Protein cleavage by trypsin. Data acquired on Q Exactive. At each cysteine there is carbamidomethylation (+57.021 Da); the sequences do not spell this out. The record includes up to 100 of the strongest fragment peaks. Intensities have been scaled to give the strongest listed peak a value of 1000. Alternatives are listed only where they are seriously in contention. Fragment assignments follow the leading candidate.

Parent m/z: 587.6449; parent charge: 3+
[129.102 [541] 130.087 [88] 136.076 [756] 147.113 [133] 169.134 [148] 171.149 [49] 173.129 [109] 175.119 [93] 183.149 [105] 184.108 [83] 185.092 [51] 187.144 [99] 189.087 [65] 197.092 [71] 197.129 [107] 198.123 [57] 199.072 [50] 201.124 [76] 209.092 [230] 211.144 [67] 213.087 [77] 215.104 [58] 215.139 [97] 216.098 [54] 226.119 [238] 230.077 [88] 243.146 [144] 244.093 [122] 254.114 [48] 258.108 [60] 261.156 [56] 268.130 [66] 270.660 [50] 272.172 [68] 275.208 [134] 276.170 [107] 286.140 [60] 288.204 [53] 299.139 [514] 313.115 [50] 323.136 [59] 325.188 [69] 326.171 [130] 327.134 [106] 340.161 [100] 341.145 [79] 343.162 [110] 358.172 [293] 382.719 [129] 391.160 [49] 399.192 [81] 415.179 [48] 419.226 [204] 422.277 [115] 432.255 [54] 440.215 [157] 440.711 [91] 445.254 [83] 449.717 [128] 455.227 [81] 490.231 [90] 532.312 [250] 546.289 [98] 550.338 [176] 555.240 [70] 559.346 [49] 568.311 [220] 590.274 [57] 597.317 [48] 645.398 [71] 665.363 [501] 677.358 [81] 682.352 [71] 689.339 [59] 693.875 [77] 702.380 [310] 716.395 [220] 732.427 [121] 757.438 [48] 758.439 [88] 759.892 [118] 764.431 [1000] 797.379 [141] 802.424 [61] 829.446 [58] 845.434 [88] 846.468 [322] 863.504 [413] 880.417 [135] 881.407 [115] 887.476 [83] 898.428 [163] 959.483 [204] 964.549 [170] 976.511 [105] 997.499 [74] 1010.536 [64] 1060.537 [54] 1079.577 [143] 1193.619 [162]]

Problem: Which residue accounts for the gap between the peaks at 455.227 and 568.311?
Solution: It works out to 113.084, which fits leucine or isoleucine (L/I) (residue mass 113.084).

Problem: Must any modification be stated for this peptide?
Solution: No, there is none to report.

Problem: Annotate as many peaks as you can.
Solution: 147.113: y1 +K, 275.208: y2 +K, 422.277: y3 +F, 550.338: y4 +Q, 665.363: y5 +D, 764.431: y6 +V, 382.719: y6^2, 863.504: y7 +V, 432.255: y7^2, 964.549: y8 +T, 1079.577: y9 +D, 1193.619: y10 +N, 597.317: y10^2, 702.380: y12^2 +PL, 759.892: y13^2 +D, 243.146: b2 +NK, 358.172: b3 +D, 455.227: b4 +P, 568.311: b5 +L, 682.352: b6 +N, 797.379: b7 +D, 399.192: b7^2, 898.428: b8 +T, 449.717: b8^2, 997.499: b9 +V, 129.102: y1-H2O, 130.087: y1-NH3, 846.468: y7-NH3, 693.875: y12-NH3^2, 226.119: b2-NH3, 340.161: b3-H2O, 341.145: b3-NH3, 880.417: b8-H2O, 881.407: b8-NH3, 440.711: b8-H2O^2, 173.129: internal TV-CO, 183.149: internal PL-CO, 185.092: internal DP-CO, 201.124: internal TV, 211.144: internal PL, 213.087: internal DP, 215.104: internal VD, 216.098: internal DQ-CO, 230.077: internal ND, 244.093: internal DQ, 276.170: internal FK, 325.188: internal PLN, 326.171: internal DPL, 343.162: internal LND, 391.160: internal DQF, 440.215: internal DPLN, 490.231: internal VDQF

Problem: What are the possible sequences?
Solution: NKDPLNDTVVDQFKK (almost certain)

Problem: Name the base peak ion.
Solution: Peak m/z 764.431 -> y6: the last 6 residues (VDQFKK), charge 1+.

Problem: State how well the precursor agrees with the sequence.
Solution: Using the theoretical m/z of 587.6441, one obtains an error of +1.4 ppm.

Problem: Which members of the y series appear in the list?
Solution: y1, y2, y3, y4, y5, y6, y7, y8, y9, y10, y12 and y13.